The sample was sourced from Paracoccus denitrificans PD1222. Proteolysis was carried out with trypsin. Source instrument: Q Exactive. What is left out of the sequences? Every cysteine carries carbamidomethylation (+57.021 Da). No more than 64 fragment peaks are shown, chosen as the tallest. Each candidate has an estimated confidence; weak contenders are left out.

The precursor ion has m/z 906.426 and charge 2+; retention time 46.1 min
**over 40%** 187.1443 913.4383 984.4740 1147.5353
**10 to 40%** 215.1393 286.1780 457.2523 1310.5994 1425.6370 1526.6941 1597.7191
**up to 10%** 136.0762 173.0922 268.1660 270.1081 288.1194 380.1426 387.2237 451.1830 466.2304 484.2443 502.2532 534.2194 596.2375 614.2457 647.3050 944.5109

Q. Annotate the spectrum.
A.
457.2523	y5
913.4383	y9
984.4740	y10
1147.5353	y11
1310.5994	y12
1425.6370	y13
1526.6941	y14
1597.7191	y15
215.1393	b2
286.1780	b3
387.2237	b4
502.2532	b5
268.1660	b3-H2O
484.2443	b5-H2O
647.3050	b6-H2O
187.1443	a2
173.0922	internal AT
270.1081	internal ATD-H2O
288.1194	internal ATD
380.1426	internal TDY
451.1830	internal ATDY
136.0762	immonium Y

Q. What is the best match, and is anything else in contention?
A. TIATDYYAPETEGGPAR
How sure: 99%

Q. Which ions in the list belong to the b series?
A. b2, b3, b4 and b5.